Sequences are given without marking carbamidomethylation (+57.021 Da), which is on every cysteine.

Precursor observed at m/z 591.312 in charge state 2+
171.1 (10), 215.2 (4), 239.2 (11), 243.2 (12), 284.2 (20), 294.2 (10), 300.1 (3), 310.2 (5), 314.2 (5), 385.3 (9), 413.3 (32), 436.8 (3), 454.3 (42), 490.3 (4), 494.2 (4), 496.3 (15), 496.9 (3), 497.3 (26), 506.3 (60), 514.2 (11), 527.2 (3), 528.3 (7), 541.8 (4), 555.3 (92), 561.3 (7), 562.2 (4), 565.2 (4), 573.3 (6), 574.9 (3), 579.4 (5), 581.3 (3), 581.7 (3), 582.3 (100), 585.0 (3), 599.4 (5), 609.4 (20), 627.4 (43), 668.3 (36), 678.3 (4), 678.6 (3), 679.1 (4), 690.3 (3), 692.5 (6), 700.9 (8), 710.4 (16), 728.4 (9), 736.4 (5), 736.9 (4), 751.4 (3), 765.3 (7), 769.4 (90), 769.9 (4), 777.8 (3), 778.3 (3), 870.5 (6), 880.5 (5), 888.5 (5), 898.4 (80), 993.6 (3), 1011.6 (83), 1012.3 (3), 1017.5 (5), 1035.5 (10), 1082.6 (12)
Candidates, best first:
* VALETLTCFK: high, 99%
Calculated mass: 1180.6162 Da | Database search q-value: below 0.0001 | Source protein: Delta-aminolevulinic acid dehydratase (AB1Y20_021214, A0AB34JJ04) | Organism: Prymnesium parvum | Neutral mass: 1180.609 Da
Fragment assignments: y2 at 294.2 | y3 at 454.3 | y4 at 555.3 | y5 at 668.3 | y6 at 769.4 | y7 at 898.4 | y8 at 1011.6 | y8++ at 506.3 | y9 at 1082.6 | y9++ at 541.8 | b2 at 171.1 | b3 at 284.2 | b4 at 413.3 | b5 at 514.2 | b6 at 627.4 | b7 at 728.4 | b8 at 888.5 | b9 at 1035.5 | y6-H2O at 751.4 | y7-H2O at 880.5 | y8-H2O at 993.6 | b5-H2O at 496.3 | b6-H2O at 609.4 | b7-H2O at 710.4 | b8-H2O at 870.5 | b9-H2O at 1017.5 | a6 at 599.4 | a4 or y6++ at 385.3 | y8-H2O++ or b5-NH3 at 497.3 | precursor-H2O++ at 582.3

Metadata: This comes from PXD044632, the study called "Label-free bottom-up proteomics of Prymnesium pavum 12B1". Source organism: Prymnesium parvum. Experimental condition: strain: 12B1; material: lyophilized cell pellet; extract: tryptic peptides (urea/SDS lysate). The proteins underwent trypsin digestion. Recorded with CID fragmentation (instrument: Orbitrap Fusion). Low-resolution MS/MS; allow 0.5 m/z on fragment masses.